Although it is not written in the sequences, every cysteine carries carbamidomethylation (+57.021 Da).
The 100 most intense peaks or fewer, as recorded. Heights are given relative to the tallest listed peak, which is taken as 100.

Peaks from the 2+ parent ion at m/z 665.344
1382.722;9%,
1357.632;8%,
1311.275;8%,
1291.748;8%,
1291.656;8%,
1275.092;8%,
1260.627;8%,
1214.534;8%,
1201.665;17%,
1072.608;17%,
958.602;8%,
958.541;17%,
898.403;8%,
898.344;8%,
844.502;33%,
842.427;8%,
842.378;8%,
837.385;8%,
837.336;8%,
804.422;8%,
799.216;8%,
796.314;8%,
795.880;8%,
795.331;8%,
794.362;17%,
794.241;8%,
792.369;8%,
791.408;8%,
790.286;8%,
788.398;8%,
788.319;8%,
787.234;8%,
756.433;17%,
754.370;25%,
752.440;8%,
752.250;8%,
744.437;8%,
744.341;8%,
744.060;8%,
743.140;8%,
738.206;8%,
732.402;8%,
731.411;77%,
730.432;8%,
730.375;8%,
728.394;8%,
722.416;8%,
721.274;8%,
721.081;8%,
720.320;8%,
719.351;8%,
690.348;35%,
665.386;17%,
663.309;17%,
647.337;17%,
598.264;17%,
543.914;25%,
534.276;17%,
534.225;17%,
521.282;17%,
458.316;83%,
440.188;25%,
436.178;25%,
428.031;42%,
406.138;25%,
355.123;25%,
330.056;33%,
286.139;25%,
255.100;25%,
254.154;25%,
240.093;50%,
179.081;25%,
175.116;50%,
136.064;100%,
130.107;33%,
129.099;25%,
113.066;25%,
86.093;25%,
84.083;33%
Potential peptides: {"QENNLSADVALR": "secure"}
Chemical formula: C54H92N18O21
Bonds covered: 7 of 11
Observed mass: 1328.673 Da
Order not shown by the fragments: S6-D8, V9-L11
Matched peaks:
86.093  immonium L/I
175.116  y1
240.093  b2-18
286.139  internal-ADV
355.123  b3-17
458.316  y4
731.411  y7
732.402  y7 M+1
844.502  y8
958.541  y9
1072.608  y10
1201.665  y11

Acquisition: Proteins were subjected to digestion with trypsin.